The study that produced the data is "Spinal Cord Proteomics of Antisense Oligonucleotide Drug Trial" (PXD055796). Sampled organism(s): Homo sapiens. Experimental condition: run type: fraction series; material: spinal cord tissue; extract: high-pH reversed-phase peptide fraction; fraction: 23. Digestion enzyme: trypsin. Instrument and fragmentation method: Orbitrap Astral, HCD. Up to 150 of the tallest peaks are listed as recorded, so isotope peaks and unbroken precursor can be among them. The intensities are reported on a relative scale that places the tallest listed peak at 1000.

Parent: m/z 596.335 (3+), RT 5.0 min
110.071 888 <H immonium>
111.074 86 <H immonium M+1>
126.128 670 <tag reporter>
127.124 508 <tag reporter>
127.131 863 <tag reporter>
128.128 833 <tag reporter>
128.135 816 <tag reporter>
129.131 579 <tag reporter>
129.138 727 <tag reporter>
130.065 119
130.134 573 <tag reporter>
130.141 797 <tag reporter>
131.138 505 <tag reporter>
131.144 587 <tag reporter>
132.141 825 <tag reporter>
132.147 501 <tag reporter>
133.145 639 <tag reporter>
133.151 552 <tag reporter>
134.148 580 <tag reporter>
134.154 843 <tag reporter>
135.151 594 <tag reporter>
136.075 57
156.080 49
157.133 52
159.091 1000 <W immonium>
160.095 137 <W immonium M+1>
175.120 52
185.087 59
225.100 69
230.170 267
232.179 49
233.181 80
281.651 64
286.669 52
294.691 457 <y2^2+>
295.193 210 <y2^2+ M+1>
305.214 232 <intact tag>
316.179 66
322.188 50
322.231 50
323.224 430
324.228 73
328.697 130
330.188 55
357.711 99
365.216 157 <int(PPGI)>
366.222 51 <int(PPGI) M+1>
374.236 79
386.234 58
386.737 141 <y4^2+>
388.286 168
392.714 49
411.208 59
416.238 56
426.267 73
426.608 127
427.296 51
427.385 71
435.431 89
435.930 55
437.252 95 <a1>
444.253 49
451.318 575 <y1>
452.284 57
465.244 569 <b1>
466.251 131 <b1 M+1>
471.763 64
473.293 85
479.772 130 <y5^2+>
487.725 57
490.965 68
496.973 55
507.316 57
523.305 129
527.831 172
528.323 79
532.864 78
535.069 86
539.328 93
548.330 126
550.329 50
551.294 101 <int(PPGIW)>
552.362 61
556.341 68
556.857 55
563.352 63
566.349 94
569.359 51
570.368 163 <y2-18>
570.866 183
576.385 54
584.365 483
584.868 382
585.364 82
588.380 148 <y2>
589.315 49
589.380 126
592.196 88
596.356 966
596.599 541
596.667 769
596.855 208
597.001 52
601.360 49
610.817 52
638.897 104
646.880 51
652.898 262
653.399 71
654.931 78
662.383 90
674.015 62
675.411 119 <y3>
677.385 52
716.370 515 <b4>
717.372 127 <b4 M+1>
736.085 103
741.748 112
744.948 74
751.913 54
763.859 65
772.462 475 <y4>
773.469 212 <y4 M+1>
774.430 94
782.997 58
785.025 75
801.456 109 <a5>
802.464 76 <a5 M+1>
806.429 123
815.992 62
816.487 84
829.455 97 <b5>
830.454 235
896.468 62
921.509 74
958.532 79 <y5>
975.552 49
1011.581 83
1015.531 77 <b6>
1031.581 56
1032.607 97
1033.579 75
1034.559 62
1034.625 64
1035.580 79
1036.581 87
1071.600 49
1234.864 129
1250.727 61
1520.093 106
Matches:
1. [TMTpro]-C[Carbamidomethyl]PPGIWPSHK[TMTpro] (prob. 99%)
Calculated monoisotopic mass: 1785.9845 Da; Bonds covered: 7 of 9; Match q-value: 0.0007; Species: Homo sapiens; Observed mass: 1785.983 Da; Residues the ladder does not order: P2-G4